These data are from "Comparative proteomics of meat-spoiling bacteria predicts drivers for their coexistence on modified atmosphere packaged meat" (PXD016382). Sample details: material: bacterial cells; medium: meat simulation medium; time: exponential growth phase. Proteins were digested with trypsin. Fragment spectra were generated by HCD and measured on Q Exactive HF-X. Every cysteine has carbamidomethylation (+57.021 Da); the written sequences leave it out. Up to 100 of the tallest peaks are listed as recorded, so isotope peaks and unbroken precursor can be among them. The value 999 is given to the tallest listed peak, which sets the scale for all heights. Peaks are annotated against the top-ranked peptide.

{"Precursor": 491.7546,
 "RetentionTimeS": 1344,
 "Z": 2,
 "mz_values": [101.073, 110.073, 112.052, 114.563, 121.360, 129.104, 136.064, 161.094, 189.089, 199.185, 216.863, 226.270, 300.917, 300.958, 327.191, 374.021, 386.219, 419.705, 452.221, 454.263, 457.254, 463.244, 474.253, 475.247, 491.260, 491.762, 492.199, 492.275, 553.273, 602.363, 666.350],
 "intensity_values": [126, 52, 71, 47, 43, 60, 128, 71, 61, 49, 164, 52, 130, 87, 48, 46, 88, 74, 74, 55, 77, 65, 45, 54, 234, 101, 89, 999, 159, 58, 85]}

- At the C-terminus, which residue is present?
  Lysine, written K.

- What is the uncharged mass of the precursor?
  981.495 Da, the result of (m/z minus 1.00728) times 2.

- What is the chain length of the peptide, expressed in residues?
  Length: 9 residues.

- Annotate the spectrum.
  {"161.094": "a2", "189.089": "b2", "452.221": "y4", "553.273": "y5", "666.350": "y6"}

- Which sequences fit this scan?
  TSQITSAM[+15.9949]K (0.99)

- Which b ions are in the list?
  b2.

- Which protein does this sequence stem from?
  ATP synthase gamma chain (atpG, A0A1D2LG36, Brochothrix thermosphacta), residues 17 to 25.

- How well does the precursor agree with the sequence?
  Referenced to the computed m/z of 491.7473, the error is +14.8 ppm.

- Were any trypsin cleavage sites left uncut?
  Missed cleavages: none.